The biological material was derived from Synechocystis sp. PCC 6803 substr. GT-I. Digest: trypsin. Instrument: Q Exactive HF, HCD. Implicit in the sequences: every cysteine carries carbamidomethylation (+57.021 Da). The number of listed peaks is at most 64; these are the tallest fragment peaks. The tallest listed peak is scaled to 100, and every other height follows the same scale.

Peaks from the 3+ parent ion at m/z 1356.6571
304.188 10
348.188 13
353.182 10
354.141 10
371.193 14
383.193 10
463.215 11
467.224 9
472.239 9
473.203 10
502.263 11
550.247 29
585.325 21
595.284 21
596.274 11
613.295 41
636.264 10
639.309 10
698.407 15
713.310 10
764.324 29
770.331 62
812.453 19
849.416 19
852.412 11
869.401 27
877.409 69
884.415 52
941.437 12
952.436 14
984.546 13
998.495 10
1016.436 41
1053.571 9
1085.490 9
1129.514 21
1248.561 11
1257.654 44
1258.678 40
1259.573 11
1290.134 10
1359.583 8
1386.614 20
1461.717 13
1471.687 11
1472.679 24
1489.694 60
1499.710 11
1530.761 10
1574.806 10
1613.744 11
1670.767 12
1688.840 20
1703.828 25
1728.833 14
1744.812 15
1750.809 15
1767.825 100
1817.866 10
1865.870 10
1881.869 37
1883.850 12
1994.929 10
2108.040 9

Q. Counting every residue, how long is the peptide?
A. The peptide has 36 residues.

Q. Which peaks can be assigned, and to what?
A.
348.188  y3
353.182  b3-H2O
371.193  b3
463.215  y4
467.224  b4-H2O
472.239  PTTTA internal
473.203  PPDY internal
502.263  YQIP internal
550.247  y5
585.325  PTTTAL internal
595.284  b5-H2O
613.295  b5
636.264  PPDYY internal
639.309  PGNLQE internal
713.310  y6
764.324  PPDYYQ internal
770.331  y7
852.412  y16-CH4SO²⁺
869.401  y8
884.415  y16²⁺
941.437  y17²⁺
952.436  y9-CH4SO
1016.436  y9
1085.490  b9
1129.514  y10
1248.561  b10
1290.134  y24²⁺
1359.583  b11-NH3
1386.614  y12
1471.687  b12-H2O
1472.679  b12-NH3
1489.694  b12
1499.710  y13
1613.744  y14
1670.767  y15
1703.828  y16-CH4SO
1750.809  y16-NH3
1767.825  y16
1817.866  y17-CH4SO
1881.869  y17
2108.040  y19

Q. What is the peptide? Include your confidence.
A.
1. ELQNQPPDYYQIPTTTALLNPGNLQEIM(ox)VGYSDSNK	high